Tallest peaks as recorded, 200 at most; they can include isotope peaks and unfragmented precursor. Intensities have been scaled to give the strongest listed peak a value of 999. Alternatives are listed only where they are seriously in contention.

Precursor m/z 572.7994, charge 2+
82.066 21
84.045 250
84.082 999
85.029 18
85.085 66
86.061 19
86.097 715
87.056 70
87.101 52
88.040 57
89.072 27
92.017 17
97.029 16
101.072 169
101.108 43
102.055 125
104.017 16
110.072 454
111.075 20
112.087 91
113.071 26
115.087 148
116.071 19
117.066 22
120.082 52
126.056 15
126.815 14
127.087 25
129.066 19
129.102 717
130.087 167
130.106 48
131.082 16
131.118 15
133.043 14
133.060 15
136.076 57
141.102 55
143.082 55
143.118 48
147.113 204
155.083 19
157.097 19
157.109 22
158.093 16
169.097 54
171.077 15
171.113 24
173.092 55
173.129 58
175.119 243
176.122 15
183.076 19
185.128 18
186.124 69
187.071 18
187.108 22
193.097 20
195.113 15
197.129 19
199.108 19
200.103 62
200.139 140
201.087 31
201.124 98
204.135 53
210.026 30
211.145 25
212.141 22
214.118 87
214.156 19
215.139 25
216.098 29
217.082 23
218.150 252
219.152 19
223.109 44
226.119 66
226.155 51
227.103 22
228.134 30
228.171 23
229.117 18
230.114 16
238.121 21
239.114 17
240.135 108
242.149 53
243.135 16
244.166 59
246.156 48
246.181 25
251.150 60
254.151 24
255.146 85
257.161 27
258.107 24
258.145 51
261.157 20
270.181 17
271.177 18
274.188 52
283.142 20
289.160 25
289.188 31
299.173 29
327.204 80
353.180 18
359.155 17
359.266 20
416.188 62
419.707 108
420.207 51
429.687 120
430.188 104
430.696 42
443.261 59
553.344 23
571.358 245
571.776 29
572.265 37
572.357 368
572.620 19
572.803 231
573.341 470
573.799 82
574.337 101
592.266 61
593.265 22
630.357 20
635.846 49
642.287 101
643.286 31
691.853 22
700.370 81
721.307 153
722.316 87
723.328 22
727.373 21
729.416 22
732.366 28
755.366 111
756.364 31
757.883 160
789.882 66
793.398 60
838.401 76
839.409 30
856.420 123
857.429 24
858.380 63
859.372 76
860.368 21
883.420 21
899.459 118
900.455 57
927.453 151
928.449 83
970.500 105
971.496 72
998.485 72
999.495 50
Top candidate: SD(cam)RPELTAAK (prob. 0.75)
Measured neutral mass: 1143.584 Da
Interpreted peaks: 84.082 [imm. K-NH3] | 129.102 [y1-H2O] | 86.097 [imm. L/I] | 218.150 [y2] | 84.045 [imm. E-H2O] | 572.803 [p²⁺] | 147.113 [y1] | 130.087 [y1-NH3] | 927.453 [b8] | 200.139 [y2-H2O] | 102.055 [imm. E] | 856.420 [b7] | 899.459 [a8] | 755.366 [b6] | 419.707 [b7-H2O²⁺] | 970.500 [a9] | 642.287 [b5] | 201.124 [y2-NH3] | 112.087 [imm. R-NH3] | 928.449 [b8+i] | 838.401 [b7-H2O] | 971.496 [a9+i] | 998.485 [b9] | 85.085 [imm. K-NH3+i] | 416.188 [b3] | 443.261 [y8²⁺] | 900.455 [a8+i] | 87.101 [imm. L/I+i] | 420.207 [b7-H2O²⁺+i] | 999.495 [b9+i] | 130.106 [y1-H2O+i] | 101.108 [imm. K] | 756.364 [b6+i] | 289.188 [y3] | 643.286 [b5+i] | 839.409 [b7-H2O+i] | 857.429 [b7+i] | 729.416 [y7] | 727.373 [a6] | 219.152 [y2+i] | 271.177 [y3-H2O]

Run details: Digestion of the proteins employed trypsin. Instrument used: Q Exactive HF. Fragmentation used: HCD.